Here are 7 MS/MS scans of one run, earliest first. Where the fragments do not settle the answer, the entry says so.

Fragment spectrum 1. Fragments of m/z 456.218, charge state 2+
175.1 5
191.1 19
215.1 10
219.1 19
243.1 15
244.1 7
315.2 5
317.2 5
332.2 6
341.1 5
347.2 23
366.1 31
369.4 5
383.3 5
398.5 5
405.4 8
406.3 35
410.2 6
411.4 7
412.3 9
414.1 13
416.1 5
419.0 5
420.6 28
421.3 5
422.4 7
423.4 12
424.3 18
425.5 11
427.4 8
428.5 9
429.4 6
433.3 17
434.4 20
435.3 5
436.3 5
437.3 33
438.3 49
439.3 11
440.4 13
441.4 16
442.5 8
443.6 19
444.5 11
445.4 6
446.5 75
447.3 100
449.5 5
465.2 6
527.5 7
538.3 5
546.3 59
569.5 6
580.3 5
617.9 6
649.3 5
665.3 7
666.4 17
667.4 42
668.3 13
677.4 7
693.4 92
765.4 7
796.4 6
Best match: AFM(ox)VN(deam)GQK
Chance of being right: 0.98
Modifications: oxidation on M3 and deamidation on N5 | Formula: C39H62N10O13S | Monoisotopic mass: 910.4219 Da | Explained intensity: 26%
Fragment annotation:
175.1 5 ?
191.1 19 a2
215.1 10 ?
219.1 19 b2
243.1 15 ?
244.1 7 ?
315.2 5 y3-NH3
317.2 5 ?
332.2 6 y3
341.1 5 ?
347.2 23 y6(2+)
366.1 31 b3
369.4 5 ?
383.3 5 ?
398.5 5 ?
405.4 8 ?
406.3 35 ?
410.2 6 ?
411.4 7 ?
412.3 9 ?
414.1 13 ?
416.1 5 ?
419.0 5 ?
420.6 28 ?
421.3 5 ?
422.4 7 ?
423.4 12 ?
424.3 18 ?
425.5 11 ?
427.4 8 ?
428.5 9 ?
429.4 6 ?
433.3 17 ?
434.4 20 ?
435.3 5 ?
436.3 5 ?
437.3 33 ?
438.3 49 ?
439.3 11 ?
440.4 13 ?
441.4 16 ?
442.5 8 ?
443.6 19 ?
444.5 11 ?
445.4 6 ?
446.5 75 ?
447.3 100 ?
449.5 5 ?
465.2 6 b4
527.5 7 ?
538.3 5 ?
546.3 59 y5
569.5 6 ?
580.3 5 b5
617.9 6 ?
649.3 5 ?
665.3 7 ?
666.4 17 ?
667.4 42 ?
668.3 13 ?
677.4 7 ?
693.4 92 y6
765.4 7 b7
796.4 6 ?

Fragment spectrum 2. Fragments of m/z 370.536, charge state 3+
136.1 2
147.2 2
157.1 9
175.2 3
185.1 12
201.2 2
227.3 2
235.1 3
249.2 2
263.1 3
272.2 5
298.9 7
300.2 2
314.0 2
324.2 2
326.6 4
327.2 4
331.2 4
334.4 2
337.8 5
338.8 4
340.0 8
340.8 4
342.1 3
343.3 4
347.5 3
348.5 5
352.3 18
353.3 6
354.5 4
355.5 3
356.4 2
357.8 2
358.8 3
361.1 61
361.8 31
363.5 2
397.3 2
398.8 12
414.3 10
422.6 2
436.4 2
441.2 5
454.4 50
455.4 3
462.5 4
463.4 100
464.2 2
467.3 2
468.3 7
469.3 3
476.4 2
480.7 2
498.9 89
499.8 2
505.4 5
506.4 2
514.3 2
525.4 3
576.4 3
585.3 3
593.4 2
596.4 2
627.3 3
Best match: LAQ(deam)AEAAGLHK
Chance of being right: 0.98
Modifications: deamidation on Q3 | Formula: C48H80N14O16 | Monoisotopic mass: 1108.5877 Da | Explained intensity: 50%
Fragment annotation:
136.1 2 ?
147.2 2 ?
157.1 9 a2
175.2 3 ?
185.1 12 b2
201.2 2 ?
227.3 2 ?
235.1 3 ?
249.2 2 ?
263.1 3 ?
272.2 5 ?
298.9 7 ?
300.2 2 ?
314.0 2 ?
324.2 2 ?
326.6 4 ?
327.2 4 ?
331.2 4 ?
334.4 2 ?
337.8 5 ?
338.8 4 ?
340.0 8 ?
340.8 4 ?
342.1 3 ?
343.3 4 ?
347.5 3 ?
348.5 5 ?
352.3 18 ?
353.3 6 ?
354.5 4 ?
355.5 3 ?
356.4 2 ?
357.8 2 ?
358.8 3 ?
361.1 61 ?
361.8 31 ?
363.5 2 ?
397.3 2 ?
398.8 12 y8(2+)
414.3 10 ?
422.6 2 ?
436.4 2 ?
441.2 5 ?
454.4 50 y4
455.4 3 y4+i
462.5 4 ?
463.4 100 y9(2+)
464.2 2 ?
467.3 2 ?
468.3 7 ?
469.3 3 ?
476.4 2 ?
480.7 2 ?
498.9 89 y10(2+)
499.8 2 ?
505.4 5 ?
506.4 2 ?
514.3 2 ?
525.4 3 y5
576.4 3 ?
585.3 3 b6
593.4 2 ?
596.4 2 y6
627.3 3 ?

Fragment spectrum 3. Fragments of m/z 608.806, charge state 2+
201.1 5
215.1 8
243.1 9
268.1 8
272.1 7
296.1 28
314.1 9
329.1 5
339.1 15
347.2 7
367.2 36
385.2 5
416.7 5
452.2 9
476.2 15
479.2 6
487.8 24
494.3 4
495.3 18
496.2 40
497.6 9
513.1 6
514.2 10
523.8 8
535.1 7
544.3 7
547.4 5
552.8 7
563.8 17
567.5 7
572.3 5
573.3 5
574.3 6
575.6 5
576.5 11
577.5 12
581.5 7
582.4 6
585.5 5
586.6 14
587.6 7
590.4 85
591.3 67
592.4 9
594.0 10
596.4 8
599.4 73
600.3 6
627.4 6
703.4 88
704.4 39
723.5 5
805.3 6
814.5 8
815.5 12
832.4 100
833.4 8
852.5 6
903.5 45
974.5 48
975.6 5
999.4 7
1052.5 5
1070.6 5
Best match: ELAAQ(deam)LNEEAK
Chance of being right: 0.55
Competing matches: ELAAQLN(deam)EEAK, probability 0.35
The fragments leave the site open.
Fragment annotation (top candidate):
201.1 5 y2-NH3
215.1 8 a2
243.1 9 b2
268.1 8 ?
272.1 7 ?
296.1 28 b3-H2O
314.1 9 b3
329.1 5 y3-H2O
339.1 15 ?
347.2 7 y3
367.2 36 b4-H2O
385.2 5 b4
416.7 5 y7(2+)
452.2 9 y8(2+)
476.2 15 y4
479.2 6 ?
487.8 24 y9(2+)
494.3 4 ?
495.3 18 ?
496.2 40 b5-H2O
497.6 9 ?
513.1 6 ?
514.2 10 b5
523.8 8 ?
535.1 7 ?
544.3 7 y10(2+)
547.4 5 ?
552.8 7 ?
563.8 17 ?
567.5 7 ?
572.3 5 y5-H2O
573.3 5 y5-NH3
574.3 6 ?
575.6 5 ?
576.5 11 ?
577.5 12 ?
581.5 7 ?
582.4 6 ?
585.5 5 ?
586.6 14 ?
587.6 7 ?
590.4 85 y5
591.3 67 ?
592.4 9 ?
594.0 10 ?
596.4 8 ?
599.4 73 ?
600.3 6 ?
627.4 6 b6
703.4 88 y6
704.4 39 y6+i
723.5 5 b7-H2O
805.3 6 ?
814.5 8 y7-H2O
815.5 12 y7-NH3
832.4 100 y7
833.4 8 y7+i
852.5 6 b8-H2O
903.5 45 y8
974.5 48 y9
975.6 5 y9+i
999.4 7 b9
1052.5 5 b10-H2O
1070.6 5 ?

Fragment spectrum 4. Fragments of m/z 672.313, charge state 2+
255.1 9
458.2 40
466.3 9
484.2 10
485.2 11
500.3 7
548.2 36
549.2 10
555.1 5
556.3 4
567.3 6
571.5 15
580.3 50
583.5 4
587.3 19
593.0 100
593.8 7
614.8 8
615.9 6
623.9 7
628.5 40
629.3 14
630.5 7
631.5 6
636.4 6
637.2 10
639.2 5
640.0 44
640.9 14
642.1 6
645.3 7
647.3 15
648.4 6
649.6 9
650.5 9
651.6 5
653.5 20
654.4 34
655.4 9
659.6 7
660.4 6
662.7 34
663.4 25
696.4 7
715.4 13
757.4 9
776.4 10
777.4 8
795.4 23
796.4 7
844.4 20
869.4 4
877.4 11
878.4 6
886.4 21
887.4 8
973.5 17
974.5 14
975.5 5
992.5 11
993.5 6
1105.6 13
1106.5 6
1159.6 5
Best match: LAWEQ(deam)QEPGER
Chance of being right: 0.98
Modifications: deamidation on Q5 | Formula: C58H86N16O21 | Monoisotopic mass: 1342.6153 Da | Explained intensity: 26%
Fragment annotation:
255.1 9 ?
458.2 40 y4
466.3 9 ?
484.2 10 ?
485.2 11 ?
500.3 7 b4
548.2 36 ?
549.2 10 ?
555.1 5 ?
556.3 4 ?
567.3 6 ?
571.5 15 ?
580.3 50 y9(2+)
583.5 4 ?
587.3 19 y5
593.0 100 ?
593.8 7 ?
614.8 8 ?
615.9 6 ?
623.9 7 ?
628.5 40 ?
629.3 14 ?
630.5 7 ?
631.5 6 ?
636.4 6 ?
637.2 10 ?
639.2 5 ?
640.0 44 ?
640.9 14 ?
642.1 6 ?
645.3 7 ?
647.3 15 ?
648.4 6 ?
649.6 9 ?
650.5 9 ?
651.6 5 ?
653.5 20 ?
654.4 34 ?
655.4 9 ?
659.6 7 ?
660.4 6 ?
662.7 34 ?
663.4 25 precursor-H2O(2+)
696.4 7 ?
715.4 13 y6
757.4 9 b6
776.4 10 ?
777.4 8 ?
795.4 23 ?
796.4 7 ?
844.4 20 y7
869.4 4 b7-NH3
877.4 11 ?
878.4 6 ?
886.4 21 b7
887.4 8 b7+i
973.5 17 y8
974.5 14 ?
975.5 5 ?
992.5 11 ?
993.5 6 ?
1105.6 13 ?
1106.5 6 ?
1159.6 5 y9

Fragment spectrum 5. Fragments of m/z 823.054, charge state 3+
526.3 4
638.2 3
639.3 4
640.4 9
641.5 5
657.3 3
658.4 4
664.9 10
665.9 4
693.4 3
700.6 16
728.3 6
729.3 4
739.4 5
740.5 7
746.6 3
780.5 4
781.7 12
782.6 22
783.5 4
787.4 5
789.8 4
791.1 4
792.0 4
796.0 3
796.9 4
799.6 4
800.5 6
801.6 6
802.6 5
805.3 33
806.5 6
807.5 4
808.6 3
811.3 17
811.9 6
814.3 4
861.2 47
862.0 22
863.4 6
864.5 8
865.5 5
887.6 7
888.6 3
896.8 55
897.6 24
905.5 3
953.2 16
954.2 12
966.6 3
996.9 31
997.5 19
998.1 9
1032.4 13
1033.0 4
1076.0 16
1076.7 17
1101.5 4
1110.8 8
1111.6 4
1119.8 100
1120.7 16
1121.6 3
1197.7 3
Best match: TQSSASLAASYAAQ(deam)Q(deam)HPQAAASYR
Chance of being right: 0.30
Competing matches: TQSSASLAASYAAQ(deam)QHPQ(deam)AAASYR, probability 0.25; TQSSASLAASYAAQQ(deam)HPQ(deam)AAASYR, probability 0.20; other, probability 0.25
The fragments leave the site open.
Fragment annotation (top candidate):
526.3 4 ?
638.2 3 y6
639.3 4 ?
640.4 9 ?
641.5 5 ?
657.3 3 ?
658.4 4 ?
664.9 10 ?
665.9 4 ?
693.4 3 ?
700.6 16 ?
728.3 6 b8-H2O
729.3 4 ?
739.4 5 ?
740.5 7 ?
746.6 3 ?
780.5 4 ?
781.7 12 ?
782.6 22 y14(2+)
783.5 4 ?
787.4 5 ?
789.8 4 ?
791.1 4 ?
792.0 4 ?
796.0 3 ?
796.9 4 ?
799.6 4 ?
800.5 6 ?
801.6 6 ?
802.6 5 ?
805.3 33 ?
806.5 6 ?
807.5 4 ?
808.6 3 ?
811.3 17 ?
811.9 6 ?
814.3 4 ?
861.2 47 y16(2+)
862.0 22 ?
863.4 6 y8
864.5 8 ?
865.5 5 ?
887.6 7 ?
888.6 3 ?
896.8 55 y17(2+)
897.6 24 ?
905.5 3 ?
953.2 16 ?
954.2 12 ?
966.6 3 ?
996.9 31 y19(2+)
997.5 19 ?
998.1 9 ?
1032.4 13 y20(2+)
1033.0 4 ?
1076.0 16 y21(2+)
1076.7 17 ?
1101.5 4 ?
1110.8 8 ?
1111.6 4 ?
1119.8 100 y22(2+)
1120.7 16 ?
1121.6 3 ?
1197.7 3 ?

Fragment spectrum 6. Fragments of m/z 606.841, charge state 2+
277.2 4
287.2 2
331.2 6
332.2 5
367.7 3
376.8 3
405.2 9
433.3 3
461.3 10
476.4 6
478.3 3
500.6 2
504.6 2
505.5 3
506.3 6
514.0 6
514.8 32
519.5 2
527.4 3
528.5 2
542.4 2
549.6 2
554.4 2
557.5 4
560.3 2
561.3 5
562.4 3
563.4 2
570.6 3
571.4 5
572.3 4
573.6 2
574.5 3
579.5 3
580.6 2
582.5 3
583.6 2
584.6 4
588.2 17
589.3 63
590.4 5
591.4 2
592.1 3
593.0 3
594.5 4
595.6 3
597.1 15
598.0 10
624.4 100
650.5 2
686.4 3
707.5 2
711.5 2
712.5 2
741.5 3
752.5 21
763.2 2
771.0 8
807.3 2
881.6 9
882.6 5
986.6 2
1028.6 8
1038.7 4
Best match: AIFQ(deam)QPPVGVR
Chance of being right: 0.99
Modifications: deamidation on Q4 | Formula: C56H89N15O15 | Monoisotopic mass: 1211.6663 Da | Explained intensity: 60%
Fragment annotation:
277.2 4 ?
287.2 2 ?
331.2 6 y3
332.2 5 ?
367.7 3 ?
376.8 3 y7(2+)
405.2 9 ?
433.3 3 a4
461.3 10 b4
476.4 6 ?
478.3 3 ?
500.6 2 ?
504.6 2 ?
505.5 3 ?
506.3 6 ?
514.0 6 ?
514.8 32 y9(2+)
519.5 2 ?
527.4 3 y5
528.5 2 ?
542.4 2 ?
549.6 2 ?
554.4 2 ?
557.5 4 ?
560.3 2 ?
561.3 5 a5
562.4 3 ?
563.4 2 ?
570.6 3 ?
571.4 5 ?
572.3 4 ?
573.6 2 ?
574.5 3 ?
579.5 3 ?
580.6 2 ?
582.5 3 ?
583.6 2 ?
584.6 4 ?
588.2 17 ?
589.3 63 b5
590.4 5 b5+i
591.4 2 ?
592.1 3 ?
593.0 3 ?
594.5 4 ?
595.6 3 ?
597.1 15 ?
598.0 10 ?
624.4 100 y6
650.5 2 ?
686.4 3 b6
707.5 2 ?
711.5 2 ?
712.5 2 ?
741.5 3 ?
752.5 21 y7
763.2 2 ?
771.0 8 ?
807.3 2 ?
881.6 9 y8
882.6 5 ?
986.6 2 ?
1028.6 8 y9
1038.7 4 b10

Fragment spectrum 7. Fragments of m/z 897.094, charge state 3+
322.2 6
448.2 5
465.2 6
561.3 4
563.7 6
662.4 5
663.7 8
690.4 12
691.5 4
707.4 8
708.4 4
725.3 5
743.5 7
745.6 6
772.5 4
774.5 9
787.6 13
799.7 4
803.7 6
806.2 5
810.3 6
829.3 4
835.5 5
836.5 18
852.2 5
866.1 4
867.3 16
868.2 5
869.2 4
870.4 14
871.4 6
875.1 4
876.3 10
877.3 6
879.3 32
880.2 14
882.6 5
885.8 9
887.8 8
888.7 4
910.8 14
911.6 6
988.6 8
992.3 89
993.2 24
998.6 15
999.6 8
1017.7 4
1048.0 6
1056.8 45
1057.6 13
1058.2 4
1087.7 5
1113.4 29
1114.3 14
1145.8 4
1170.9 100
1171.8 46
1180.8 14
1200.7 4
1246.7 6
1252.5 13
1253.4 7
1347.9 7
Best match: WYDLEYSNEYSLKPQ(deam)PQDVVSK
Chance of being right: 0.80
Competing matches: WYDLEYSNEYSLKPQPQ(deam)DVVSK, probability 0.15
The fragments leave the site open.
Fragment annotation (top candidate):
322.2 6 a2
448.2 5 ?
465.2 6 b3
561.3 4 ?
563.7 6 ?
662.4 5 ?
663.7 8 y12(2+)
690.4 12 ?
691.5 4 ?
707.4 8 b5
708.4 4 b5+i
725.3 5 ?
743.5 7 ?
745.6 6 y13(2+)
772.5 4 y7
774.5 9 ?
787.6 13 ?
799.7 4 ?
803.7 6 ?
806.2 5 ?
810.3 6 ?
829.3 4 ?
835.5 5 ?
836.5 18 ?
852.2 5 ?
866.1 4 ?
867.3 16 y15(2+)
868.2 5 ?
869.2 4 ?
870.4 14 b6
871.4 6 b6+i
875.1 4 ?
876.3 10 ?
877.3 6 ?
879.3 32 ?
880.2 14 ?
882.6 5 ?
885.8 9 ?
887.8 8 ?
888.7 4 ?
910.8 14 y16(2+)
911.6 6 ?
988.6 8 ?
992.3 89 y17(2+)
993.2 24 ?
998.6 15 y9
999.6 8 y9+i
1017.7 4 ?
1048.0 6 ?
1056.8 45 y18(2+)
1057.6 13 ?
1058.2 4 ?
1087.7 5 ?
1113.4 29 y19(2+)
1114.3 14 ?
1145.8 4 ?
1170.9 100 y20(2+)
1171.8 46 ?
1180.8 14 ?
1200.7 4 b9
1246.7 6 ?
1252.5 13 y21(2+)
1253.4 7 ?
1347.9 7 ?

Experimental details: Derived from Homo sapiens. The sample: strain: HEK293T; material: cells; treatment: bait: MALAT1-targeting guide RNA; method: CARPID proximity labelling, LC-MS/MS. For digestion, trypsin was used. Low-resolution MS/MS; allow 0.5 m/z on fragment masses.